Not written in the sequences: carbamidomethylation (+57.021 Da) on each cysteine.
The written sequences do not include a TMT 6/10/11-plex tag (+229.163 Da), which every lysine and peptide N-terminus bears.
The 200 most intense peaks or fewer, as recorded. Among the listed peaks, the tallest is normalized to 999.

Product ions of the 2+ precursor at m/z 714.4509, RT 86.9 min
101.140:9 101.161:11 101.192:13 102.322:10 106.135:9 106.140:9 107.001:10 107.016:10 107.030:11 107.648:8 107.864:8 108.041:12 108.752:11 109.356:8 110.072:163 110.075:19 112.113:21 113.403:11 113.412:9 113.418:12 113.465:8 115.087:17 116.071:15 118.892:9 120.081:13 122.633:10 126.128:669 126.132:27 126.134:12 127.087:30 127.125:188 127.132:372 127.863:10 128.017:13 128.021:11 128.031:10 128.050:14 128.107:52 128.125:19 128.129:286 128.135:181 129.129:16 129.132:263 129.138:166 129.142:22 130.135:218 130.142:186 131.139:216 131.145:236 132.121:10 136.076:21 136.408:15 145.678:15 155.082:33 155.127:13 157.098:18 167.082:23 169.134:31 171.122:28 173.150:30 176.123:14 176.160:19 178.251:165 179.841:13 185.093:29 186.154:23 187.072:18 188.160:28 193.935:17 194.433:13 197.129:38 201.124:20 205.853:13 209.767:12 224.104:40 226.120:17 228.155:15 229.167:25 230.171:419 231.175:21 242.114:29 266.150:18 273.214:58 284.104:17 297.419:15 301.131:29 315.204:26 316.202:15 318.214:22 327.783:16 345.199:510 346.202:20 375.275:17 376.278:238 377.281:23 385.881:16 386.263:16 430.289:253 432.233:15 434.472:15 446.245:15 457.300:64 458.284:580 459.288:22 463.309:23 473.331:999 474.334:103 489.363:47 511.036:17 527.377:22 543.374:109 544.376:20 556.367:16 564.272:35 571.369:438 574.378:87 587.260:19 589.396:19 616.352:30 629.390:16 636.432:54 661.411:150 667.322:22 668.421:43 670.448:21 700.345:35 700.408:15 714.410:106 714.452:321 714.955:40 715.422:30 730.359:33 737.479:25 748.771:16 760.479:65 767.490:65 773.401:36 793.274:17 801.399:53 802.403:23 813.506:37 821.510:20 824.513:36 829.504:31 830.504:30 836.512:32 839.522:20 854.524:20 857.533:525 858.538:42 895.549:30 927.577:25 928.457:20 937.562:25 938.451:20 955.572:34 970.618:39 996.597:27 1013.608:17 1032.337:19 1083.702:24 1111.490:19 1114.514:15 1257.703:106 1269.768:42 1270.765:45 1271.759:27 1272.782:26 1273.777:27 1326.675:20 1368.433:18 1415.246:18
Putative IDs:
#1 DIIPVSTPK | 0.99
Calculated monoisotopic mass: 1426.8801 Da
Precursor error: +5.0 ppm
Share of listed intensity explained: 74%
Bonds covered: 8 of 8
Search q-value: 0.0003
Organism: Desulfitobacterium hafniense
Observed mass: 1426.887 Da
Stretches of unproven order: none
What each peak is:
* 376.278 = y1 +K
* 473.331 = y2 +P
* 574.378 = y3 +T
* 661.411 = y4 +S
* 760.479 = y5 +V
* 857.533 = y6 +P
* 970.618 = y7 +I
* 1083.702 = y8 +I
* 345.199 = b1 +D
* 458.284 = b2 +I
* 571.369 = b3 +I
* 668.421 = b4 +P
* 767.490 = b5 +V
* 854.524 = b6 +S
* 955.572 = b7 +T
* 556.367 = y3-H2O
* 839.522 = y6-H2O
* 836.512 = b6-H2O
* 937.562 = b7-H2O
* 430.289 = a2
* 543.374 = a3
* 927.577 = a7
* 714.452 = prec^2
* 169.134 = int(PV-CO)
* 197.129 = int(PV)
* 230.171 = whole tag
* 126.128 = tag reporter
* 126.132 = tag reporter
* 126.134 = tag reporter
* 127.125 = tag reporter
* 127.132 = tag reporter
* 128.125 = tag reporter
* 128.129 = tag reporter
* 128.135 = tag reporter
* 129.129 = tag reporter
* 129.132 = tag reporter
* 129.138 = tag reporter
* 129.142 = tag reporter
* 130.135 = tag reporter
* 130.142 = tag reporter
* 131.139 = tag reporter
* 131.145 = tag reporter
* 231.175 = whole tag 13C
* 346.202 = b1 13C
* 377.281 = y1 13C
* 459.288 = b2 13C
* 474.334 = y2 13C
* 544.376 = a3 13C
* 714.955 = prec^2 13C
* 858.538 = y6 13C

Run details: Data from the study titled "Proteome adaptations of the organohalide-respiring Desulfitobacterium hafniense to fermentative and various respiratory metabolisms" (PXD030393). Sampled organism(s): Desulfitobacterium hafniense DCB-2. The sample: strain: DCB-2; material: cells; extract: OFF-Gel peptide fraction; fraction: 03. Digestion: trypsin. Setup: Orbitrap Fusion Lumos, HCD.